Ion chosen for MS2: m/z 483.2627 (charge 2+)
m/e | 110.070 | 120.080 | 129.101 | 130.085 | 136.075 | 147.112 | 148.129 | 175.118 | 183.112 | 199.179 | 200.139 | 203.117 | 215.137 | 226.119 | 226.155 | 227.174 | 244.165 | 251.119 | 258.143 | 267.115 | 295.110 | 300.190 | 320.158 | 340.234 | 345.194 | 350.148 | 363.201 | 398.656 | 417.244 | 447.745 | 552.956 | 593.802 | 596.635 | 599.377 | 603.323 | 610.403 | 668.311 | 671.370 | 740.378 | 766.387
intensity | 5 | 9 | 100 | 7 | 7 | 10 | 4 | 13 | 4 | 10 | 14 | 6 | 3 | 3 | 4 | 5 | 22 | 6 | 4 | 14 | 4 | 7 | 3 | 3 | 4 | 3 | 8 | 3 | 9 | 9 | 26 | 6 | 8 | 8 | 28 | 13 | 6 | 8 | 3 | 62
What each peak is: 175.118 is y1 +R | 417.244 is y3 +LE | 603.323 is y4 +W | 766.387 is y5 +Y | 447.745 is y6²⁺ +K | 200.139 is b2 +AK | 363.201 is b3 +Y | 183.112 is b2-NH3 | 345.194 is b3-H2O | 136.075 is imm. Y
First choice: AKYWLER
Match probability: 0.99
Alternatives: none found
PTMs: none
Chemical formula: C46H68N12O11
Calculated monoisotopic mass: 964.5131 Da
Mass error: -2.3 ppm
Cleavages seen: 5 of 6
Organism: Homo sapiens
Order taken from the database: L5-E6

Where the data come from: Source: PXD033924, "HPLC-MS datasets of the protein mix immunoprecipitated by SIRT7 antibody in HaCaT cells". Organism(s): Homo sapiens. Experimental condition: strain: HaCaT; material: keratinocyte cell lysate; medium: DMEM with 10% fetal bovine serum. The digesting enzyme was trypsin. Precursors were fragmented using HCD; instrument: Orbitrap Fusion.